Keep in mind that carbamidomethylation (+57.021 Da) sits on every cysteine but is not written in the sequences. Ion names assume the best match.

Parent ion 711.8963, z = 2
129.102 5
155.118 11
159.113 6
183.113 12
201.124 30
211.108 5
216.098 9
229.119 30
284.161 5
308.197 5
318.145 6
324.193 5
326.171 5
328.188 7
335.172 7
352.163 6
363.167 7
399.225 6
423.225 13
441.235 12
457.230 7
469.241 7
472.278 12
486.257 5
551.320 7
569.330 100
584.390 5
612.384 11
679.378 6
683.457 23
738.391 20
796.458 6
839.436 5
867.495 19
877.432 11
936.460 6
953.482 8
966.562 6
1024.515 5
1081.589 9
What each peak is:
569.330,y5
229.119,b2
201.124,a2
867.495,y8
423.225,int. PPID
472.278,y4
1081.589,y10
328.188,int. VLD
457.230,b4
551.320,y5-H2O
679.378,y6-H2O
796.458,y7
966.562,y9
399.225,int. LDVA
324.193,b3-H2O
129.102,y1-H2O
211.108,b2-H2O
326.171,int. PID
308.197,int. PPI
Best match: EVLDVAVQPPIDK
How sure: secure
Modifications: none
Chemical formula: C64H107N15O21
Calculated mass: 1421.7766 Da
Intensity explained: 60%
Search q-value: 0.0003
From protein: RRM domain-containing protein (CELE_W05F2.6, Q9TYT7)
Position in protein: 443-455
Protein's organism: Caenorhabditis elegans
Precursor neutral mass: 1421.778 Da

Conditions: The sample was prepared from Caenorhabditis elegans. The sample: strain: syp-4::ha(ie29); gfp::cosa-1(meIs8); genotype: HA-tagged SYP-4, GFP-tagged COSA-1; material: meiotic nuclei from germline; time: young adult (48 hours after L1); medium: peptone-enriched nematode growth medium with E. coli OP50; treatment: bait: anti-HA antibody (SYP-4::HA); extract: anti-HA immunoprecipitation, in-gel digestion. Proteolysis: chymotrypsin.